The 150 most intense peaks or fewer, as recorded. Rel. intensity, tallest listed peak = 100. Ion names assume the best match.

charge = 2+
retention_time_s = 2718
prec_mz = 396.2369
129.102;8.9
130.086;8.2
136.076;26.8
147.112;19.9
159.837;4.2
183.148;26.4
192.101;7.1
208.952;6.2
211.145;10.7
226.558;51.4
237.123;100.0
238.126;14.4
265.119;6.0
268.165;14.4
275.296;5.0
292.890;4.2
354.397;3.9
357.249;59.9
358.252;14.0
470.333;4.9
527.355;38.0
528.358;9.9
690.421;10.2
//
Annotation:
147.112 y1
357.249 y3
470.333 y4
527.355 y5
690.421 y6
265.119 b2
129.102 y1-H2O
130.086 y1-NH3
237.123 a2
183.148 internal LP-CO
211.145 internal LP
268.165 internal GLP
136.076 immonium Y
238.126 a2 M+1
358.252 y3 M+1
528.358 y5 M+1
Candidate sequences:
#1 TYGLPIK (confidence 0.99)
Molecular formula: C38H62N8O10 | Theoretical neutral mass: 790.4589 Da | Cleavages seen: 5 of 6 | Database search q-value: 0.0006 | Organism: Fervidobacterium gondwanense

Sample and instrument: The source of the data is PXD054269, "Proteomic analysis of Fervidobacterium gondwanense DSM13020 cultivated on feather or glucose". Source organism: Fervidobacterium gondwanense DSM 13020. The sample: strain: DSM 13020; genome: CP126501. Protease for the digest: trypsin. What were the spectra measured on? Orbitrap Exploris 480.